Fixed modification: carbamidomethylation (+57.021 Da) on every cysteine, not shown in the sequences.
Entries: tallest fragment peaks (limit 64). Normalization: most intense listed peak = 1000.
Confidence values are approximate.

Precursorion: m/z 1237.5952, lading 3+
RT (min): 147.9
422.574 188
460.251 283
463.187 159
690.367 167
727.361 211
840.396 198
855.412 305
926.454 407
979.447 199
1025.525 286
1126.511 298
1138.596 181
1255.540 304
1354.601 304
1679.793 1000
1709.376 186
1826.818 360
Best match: DVAQEALGAAVIGIDEGQFFPDIVEFCEVMANAGK
Estimated confidence: fairly high, 90%
Not ruled out: none found
Mods: only the fixed ones; Molecular formula: C164H252N40O54S2; Theoretical neutral mass: 3709.7644 Da; Intensity explained: 89%; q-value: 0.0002; Neutral mass: 3709.764 Da; Order not shown by the fragments: D1-L7, G8-A9, G13-F19, P21-I23, C27-E28, V29-M30, A31-K35
Labelled peaks: 460.251 y5; 690.367 y7; 727.361 b7; 840.396 y15^2; 855.412 b9; 926.454 b10; 979.447 y9; 1025.525 b11; 1126.511 y10; 1138.596 b12; 1255.540 y11; 1354.601 y12; 1679.793 y15; 1826.818 y16

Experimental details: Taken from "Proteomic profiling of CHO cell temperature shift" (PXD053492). The sample was obtained from Cricetulus griseus. Experimental condition: strain: CHO-K1 (monoclonal antibody producing); material: cells; medium: SFM-II; treatment: 37 °C (no shift). Peptides were produced with trypsin as the protease. The spectra come from Orbitrap Eclipse, and fragmentation was by HCD.